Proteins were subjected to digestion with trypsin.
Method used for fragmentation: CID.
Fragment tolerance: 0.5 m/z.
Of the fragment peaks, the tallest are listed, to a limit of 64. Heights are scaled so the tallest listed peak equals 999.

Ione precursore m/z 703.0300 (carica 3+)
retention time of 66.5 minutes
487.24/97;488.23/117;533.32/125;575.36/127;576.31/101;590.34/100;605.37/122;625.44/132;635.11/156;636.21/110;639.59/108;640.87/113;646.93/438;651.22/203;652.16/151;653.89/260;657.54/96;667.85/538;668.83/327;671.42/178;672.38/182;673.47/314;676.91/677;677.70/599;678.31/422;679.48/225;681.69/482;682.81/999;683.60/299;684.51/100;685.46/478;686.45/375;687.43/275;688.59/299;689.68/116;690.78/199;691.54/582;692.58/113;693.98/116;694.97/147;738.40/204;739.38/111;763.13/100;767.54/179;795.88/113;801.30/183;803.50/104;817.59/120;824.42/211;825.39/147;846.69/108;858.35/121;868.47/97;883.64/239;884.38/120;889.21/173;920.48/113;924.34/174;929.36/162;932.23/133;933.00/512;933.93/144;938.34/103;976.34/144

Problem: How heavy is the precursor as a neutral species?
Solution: 2106.068 Da, obtained as 3 × (m/z − 1.00728).

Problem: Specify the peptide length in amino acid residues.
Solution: 18 residues long.

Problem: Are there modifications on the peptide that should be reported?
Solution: Yes. Reportable: carbamidomethylation on the N-terminus.

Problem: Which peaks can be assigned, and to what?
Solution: 487.24 is y4, 657.54 is y11++, 767.54 is y13++, 889.21 is y15++, 533.32 is b9++, 653.89 is b11++

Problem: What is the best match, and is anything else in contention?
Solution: [Carbamidomethyl]-VSSQDYGRDLQSVQNLLK (0.85)

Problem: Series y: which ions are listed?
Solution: y4, y11, y13 and y15.

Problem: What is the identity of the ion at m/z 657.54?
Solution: For m/z 657.54, the assignment is y11++: the last 11 residues (RDLQSVQNLLK), charge 2+.

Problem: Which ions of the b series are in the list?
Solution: b9 and b11.